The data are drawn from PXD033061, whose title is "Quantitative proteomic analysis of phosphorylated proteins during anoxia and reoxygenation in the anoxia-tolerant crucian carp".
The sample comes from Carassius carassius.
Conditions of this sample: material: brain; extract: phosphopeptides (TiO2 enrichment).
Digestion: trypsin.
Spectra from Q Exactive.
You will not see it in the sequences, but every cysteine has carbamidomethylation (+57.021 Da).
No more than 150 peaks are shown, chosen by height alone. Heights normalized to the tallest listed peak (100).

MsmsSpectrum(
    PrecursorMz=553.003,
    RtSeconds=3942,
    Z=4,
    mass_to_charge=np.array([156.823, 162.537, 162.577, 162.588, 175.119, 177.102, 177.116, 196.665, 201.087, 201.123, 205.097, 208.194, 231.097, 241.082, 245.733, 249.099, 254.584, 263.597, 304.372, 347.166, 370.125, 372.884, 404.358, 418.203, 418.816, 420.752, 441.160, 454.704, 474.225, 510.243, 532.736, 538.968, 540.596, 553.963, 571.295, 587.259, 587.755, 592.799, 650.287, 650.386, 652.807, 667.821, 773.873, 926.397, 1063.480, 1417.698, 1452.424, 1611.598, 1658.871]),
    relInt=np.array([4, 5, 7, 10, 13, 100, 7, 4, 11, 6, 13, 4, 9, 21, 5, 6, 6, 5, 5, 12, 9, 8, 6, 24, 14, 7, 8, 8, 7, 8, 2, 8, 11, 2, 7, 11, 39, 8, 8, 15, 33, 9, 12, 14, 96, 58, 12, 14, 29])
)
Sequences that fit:
1) GFEEEAELLQHQENHAGDR | 99%
Elemental formula: C92H137N29O35; Intensity explained: 60%; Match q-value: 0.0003; Observed mass: 2207.983 Da; Residues the ladder does not order: G1-F2, E3-A6, L9-Q10, Q12-H15, G17-D18
What each peak is:
175.12 y1
177.10 a2
201.09 EA internal
205.10 b2
347.17 y3
418.20 y4
454.70 y8-18^2
587.26 y10-18^2
587.76 y10-17^2
652.81 y11^2
773.87 y13^2
926.40 y8
1063.48 y9
1417.70 y12